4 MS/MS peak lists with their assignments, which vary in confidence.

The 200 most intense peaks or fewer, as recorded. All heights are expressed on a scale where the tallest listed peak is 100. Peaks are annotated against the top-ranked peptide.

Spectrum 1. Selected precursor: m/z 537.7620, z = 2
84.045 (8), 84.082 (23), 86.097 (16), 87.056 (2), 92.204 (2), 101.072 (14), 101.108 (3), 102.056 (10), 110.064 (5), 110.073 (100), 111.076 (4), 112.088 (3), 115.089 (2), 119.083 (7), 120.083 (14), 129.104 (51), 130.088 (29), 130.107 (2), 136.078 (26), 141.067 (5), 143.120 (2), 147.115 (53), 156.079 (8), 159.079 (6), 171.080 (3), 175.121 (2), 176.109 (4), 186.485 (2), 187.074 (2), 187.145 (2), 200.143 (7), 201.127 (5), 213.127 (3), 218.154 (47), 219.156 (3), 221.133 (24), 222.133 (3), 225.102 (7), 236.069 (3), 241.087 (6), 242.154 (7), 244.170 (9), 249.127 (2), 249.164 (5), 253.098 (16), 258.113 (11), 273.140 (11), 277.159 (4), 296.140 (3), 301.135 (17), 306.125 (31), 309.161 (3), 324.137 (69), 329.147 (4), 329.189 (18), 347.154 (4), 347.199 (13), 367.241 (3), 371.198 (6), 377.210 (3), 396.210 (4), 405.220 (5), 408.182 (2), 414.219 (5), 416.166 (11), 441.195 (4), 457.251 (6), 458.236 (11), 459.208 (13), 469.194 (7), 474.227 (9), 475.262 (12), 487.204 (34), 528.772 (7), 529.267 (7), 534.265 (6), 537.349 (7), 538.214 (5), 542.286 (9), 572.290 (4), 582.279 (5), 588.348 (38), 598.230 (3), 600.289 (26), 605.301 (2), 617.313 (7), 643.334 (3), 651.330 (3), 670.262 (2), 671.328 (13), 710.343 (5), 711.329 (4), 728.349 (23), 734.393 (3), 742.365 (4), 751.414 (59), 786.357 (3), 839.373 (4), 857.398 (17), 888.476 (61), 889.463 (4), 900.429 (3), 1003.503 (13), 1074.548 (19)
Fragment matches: 147.115 y1, 218.154 y2, 347.199 y3, 475.262 y4, 588.348 y5, 751.414 y6, 888.476 y7, 1003.503 y8, 187.074 b2, 324.137 b3, 487.204 b4, 600.289 b5, 728.349 b6, 857.398 b7, 129.104 y1-18, 130.088 y1-17, 200.143 y2-18, 201.127 y2-17, 329.189 y3-18, 457.251 y4-18, 458.236 y4-17, 734.393 y6-17, 306.125 b3-18, 469.194 b4-18, 582.279 b5-18, 710.343 b6-18, 711.329 b6-17, 159.079 a2, 296.140 a3, 459.208 a4, 572.290 a5, 528.772 p-18(2+), 1074.548 p, 225.102 DH-28 internal, 242.154 LQ internal, 249.164 YL-28 internal, 253.098 DH internal, 258.113 QE internal, 273.140 HY-28 internal, 277.159 YL internal, 301.135 HY internal, 329.147 QEA internal, 371.198 LQE internal, 405.220 YLQ internal, 414.219 HYL internal, 416.166 DHY internal, 534.265 YLQE internal, 542.286 HYLQ internal, 84.045 immonium E-18, 84.082 immonium K-17, 86.097 immonium L/I, 101.072 immonium Q, 101.108 immonium K, 102.056 immonium E, 110.073 immonium H, 136.078 immonium Y, 111.076 immonium H 13C, 130.107 y1-18 13C, 219.156 y2 13C, 529.267 p-18(2+) 13C
Peptide call: ADHYLQEAK, probability 0.99

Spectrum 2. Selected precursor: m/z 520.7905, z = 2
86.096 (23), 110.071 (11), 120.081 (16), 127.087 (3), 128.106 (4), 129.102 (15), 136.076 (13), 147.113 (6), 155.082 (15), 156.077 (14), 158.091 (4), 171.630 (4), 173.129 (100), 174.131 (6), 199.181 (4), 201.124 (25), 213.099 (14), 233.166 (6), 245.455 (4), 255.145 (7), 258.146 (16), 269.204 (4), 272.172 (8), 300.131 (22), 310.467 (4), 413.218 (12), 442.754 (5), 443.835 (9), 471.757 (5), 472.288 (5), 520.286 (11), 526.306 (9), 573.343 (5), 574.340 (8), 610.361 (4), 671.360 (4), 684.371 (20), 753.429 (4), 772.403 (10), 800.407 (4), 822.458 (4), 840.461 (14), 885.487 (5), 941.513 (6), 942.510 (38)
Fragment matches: 156.077 y1, 213.099 y2, 300.131 y3, 413.218 y4, 684.371 y7, 840.461 y9, 201.124 b2, 258.146 b3, 610.361 b7-18, 173.129 a2, 86.096 immonium L/I, 110.071 immonium H, 174.131 a2 13C
Peptide call: SIGVGTLLSGH, probability 0.99

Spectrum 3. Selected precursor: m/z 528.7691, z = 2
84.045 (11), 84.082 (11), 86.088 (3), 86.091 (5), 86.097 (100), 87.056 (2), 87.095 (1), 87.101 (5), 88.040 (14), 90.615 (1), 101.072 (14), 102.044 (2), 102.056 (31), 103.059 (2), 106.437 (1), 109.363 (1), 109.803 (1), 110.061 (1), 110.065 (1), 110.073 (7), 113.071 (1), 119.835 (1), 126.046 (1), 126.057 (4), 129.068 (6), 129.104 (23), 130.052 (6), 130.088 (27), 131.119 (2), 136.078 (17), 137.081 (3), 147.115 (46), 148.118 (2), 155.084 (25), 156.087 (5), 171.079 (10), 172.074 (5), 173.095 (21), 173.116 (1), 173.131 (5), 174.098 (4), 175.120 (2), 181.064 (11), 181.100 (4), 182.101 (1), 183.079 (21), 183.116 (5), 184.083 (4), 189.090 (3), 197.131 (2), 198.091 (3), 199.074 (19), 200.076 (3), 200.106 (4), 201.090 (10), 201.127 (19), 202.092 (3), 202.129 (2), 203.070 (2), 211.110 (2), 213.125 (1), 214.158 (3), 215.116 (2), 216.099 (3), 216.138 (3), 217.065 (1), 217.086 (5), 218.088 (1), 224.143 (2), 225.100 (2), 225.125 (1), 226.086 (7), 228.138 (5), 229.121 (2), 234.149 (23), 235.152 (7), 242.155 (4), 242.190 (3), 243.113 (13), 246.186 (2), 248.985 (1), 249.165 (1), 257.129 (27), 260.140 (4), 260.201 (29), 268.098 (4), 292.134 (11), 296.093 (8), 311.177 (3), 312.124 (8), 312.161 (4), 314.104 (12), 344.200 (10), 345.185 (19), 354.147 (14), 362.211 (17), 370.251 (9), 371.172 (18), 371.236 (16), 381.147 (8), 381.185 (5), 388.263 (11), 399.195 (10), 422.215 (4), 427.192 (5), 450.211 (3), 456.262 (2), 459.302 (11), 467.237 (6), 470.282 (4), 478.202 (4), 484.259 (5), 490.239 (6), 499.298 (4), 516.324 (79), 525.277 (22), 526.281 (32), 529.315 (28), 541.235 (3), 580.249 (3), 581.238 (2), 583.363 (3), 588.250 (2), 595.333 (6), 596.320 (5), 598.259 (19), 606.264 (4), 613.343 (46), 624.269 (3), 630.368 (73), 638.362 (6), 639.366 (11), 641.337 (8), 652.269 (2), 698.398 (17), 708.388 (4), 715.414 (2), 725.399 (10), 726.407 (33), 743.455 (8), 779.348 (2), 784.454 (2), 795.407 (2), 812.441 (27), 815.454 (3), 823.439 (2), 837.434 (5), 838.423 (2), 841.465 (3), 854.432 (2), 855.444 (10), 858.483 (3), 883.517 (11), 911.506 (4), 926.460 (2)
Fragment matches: 147.115 y1, 260.201 y2, 388.263 y3, 459.302 y4, 516.324 y5, 630.368 y6, 743.455 y7, 858.483 y8, 199.074 b2, 314.104 b3, 427.192 b4, 541.235 b5, 598.259 b6, 129.104 y1-18, 130.088 y1-17, 242.190 y2-18, 370.251 y3-18, 371.236 y3-17, 499.298 y5-17, 613.343 y6-17, 181.064 b2-18, 296.093 b3-18, 580.249 b6-18, 652.269 b7-17, 779.348 b8-18, 102.056 a1, 171.079 a2, 399.195 a4, 129.068 GA internal, 172.074 NG internal, 200.106 AQ internal, 201.127 DL-28 internal, 214.158 QI-28 internal, 228.138 LN internal, 229.121 DL internal, 242.155 QI internal, 243.113 NGA internal, 257.129 GAQ internal, 371.172 NGAQ internal, 84.045 immonium E-18, 84.082 immonium K-17, 86.097 immonium L/I, 87.056 immonium N, 88.040 immonium D, 101.072 immonium Q, 87.101 immonium L/I 13C, 103.059 a1 13C, 148.118 y1 13C, 200.076 b2 13C, 202.129 DL-28 internal 13C
Peptide call: ES(-18.01)DLNGAQIK, probability 0.55 or E(-18.01)SDLNGAQIK, probability 0.30 or ESD(-18.01)LNGAQIK, probability 0.05

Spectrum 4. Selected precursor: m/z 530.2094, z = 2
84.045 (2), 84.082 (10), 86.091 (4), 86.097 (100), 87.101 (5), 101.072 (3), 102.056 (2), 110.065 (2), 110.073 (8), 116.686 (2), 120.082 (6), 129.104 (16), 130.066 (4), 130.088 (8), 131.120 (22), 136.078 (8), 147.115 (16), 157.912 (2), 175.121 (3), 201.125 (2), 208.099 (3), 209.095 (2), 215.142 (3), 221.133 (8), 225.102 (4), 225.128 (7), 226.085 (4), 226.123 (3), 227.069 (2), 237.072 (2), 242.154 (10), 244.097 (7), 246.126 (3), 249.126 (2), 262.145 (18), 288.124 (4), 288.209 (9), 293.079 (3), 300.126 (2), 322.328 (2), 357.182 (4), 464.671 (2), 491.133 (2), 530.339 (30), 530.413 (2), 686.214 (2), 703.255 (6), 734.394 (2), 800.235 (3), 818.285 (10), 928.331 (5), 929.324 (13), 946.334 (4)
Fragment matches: no assignments
Peptide call: unassigned

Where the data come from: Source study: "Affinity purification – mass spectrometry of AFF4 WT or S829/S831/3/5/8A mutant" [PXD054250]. Derived from Homo sapiens. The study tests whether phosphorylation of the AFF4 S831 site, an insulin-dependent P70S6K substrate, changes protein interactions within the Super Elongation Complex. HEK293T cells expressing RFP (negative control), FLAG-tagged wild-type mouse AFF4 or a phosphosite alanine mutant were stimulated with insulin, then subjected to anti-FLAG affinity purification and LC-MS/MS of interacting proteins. Conditions of this sample: strain: HEK293T; material: cells; treatment: insulin; dose: 100 nM; time: 30 min; extract: anti-FLAG immunoprecipitation. Protein digestion was performed with trypsin. Source instrument: Orbitrap Fusion Lumos. Fragment m/z values are singly charged equivalents where a charge could be assigned, and as recorded otherwise.